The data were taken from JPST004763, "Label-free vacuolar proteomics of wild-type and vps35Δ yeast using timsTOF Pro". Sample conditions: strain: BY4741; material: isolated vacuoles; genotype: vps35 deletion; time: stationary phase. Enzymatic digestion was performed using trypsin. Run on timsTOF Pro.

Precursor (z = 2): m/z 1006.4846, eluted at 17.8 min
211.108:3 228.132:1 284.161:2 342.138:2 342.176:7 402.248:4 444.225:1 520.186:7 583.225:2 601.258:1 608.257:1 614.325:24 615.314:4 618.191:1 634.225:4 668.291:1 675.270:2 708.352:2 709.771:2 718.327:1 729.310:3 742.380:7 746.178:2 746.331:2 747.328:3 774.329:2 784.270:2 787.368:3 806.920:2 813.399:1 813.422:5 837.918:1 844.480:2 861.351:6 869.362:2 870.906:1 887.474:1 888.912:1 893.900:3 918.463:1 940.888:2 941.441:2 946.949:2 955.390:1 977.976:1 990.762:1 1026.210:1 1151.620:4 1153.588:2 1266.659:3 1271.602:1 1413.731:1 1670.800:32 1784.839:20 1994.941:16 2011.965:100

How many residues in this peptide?
The peptide is 17 residues long.

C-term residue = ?
R = arginine.

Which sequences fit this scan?
NLNPC[Carbamidomethyl]FDPQLAQPDNLR
Posterior probability: 0.99
Could also be: none found

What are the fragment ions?
211.108 b2-NH3; 228.132 b2; 342.176 b3; 402.248 y3; 520.186 PC[Carbamidomethyl]FD internal; 614.325 y5; 729.310 b6-NH3; 742.380 y6; 746.331 b6; 787.368 y13++; 813.422 y7; 861.351 b7; 1151.620 y10; 1266.659 y11; 1413.731 y12; 1670.800 y14; 1784.839 y15; 2011.965 prec

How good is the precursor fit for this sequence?
Calculated m/z: 1006.4864; error: -1.7 ppm.

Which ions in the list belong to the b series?
b2, b3, b6 and b7.

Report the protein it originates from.
Serine/threonine-protein kinase TOR1 (TOR1, P35169), residues 655 to 671.